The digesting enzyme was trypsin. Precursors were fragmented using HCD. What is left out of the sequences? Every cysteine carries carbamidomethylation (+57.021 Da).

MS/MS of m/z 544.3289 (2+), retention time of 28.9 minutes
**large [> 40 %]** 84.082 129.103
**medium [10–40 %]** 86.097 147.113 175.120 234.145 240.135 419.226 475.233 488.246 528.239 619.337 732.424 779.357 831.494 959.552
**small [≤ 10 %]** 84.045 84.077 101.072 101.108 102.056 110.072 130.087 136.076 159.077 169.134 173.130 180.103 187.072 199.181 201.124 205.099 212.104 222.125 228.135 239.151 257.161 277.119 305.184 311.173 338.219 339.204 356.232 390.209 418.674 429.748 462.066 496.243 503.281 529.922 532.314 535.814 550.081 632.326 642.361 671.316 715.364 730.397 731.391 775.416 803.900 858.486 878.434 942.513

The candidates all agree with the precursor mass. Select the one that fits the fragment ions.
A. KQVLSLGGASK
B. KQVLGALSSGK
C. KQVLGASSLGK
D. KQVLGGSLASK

Choose A, KQVLSLGGASK.

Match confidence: very strong
Ions assigned: 147.113 (y1) | 234.145 (y2) | 305.184 (y3) | 419.226 (y5) | 532.314 (y6) | 619.337 (y7) | 732.424 (y8) | 831.494 (y9) | 959.552 (y10) | 257.161 (b2) | 356.232 (b3) | 129.103 (y1-H2O) | 130.087 (y1-NH3) | 942.513 (y10-NH3) | 239.151 (b2-H2O) | 240.135 (b2-NH3) | 338.219 (b3-H2O) | 339.204 (b3-NH3) | 101.108 (a1) | 535.814 (precursor-NH3^2) | 228.135 (int. LGG) | 84.045 (immonium Q-NH3) | 84.082 (immonium K-NH3) | 86.097 (immonium L/I) | 101.072 (immonium Q)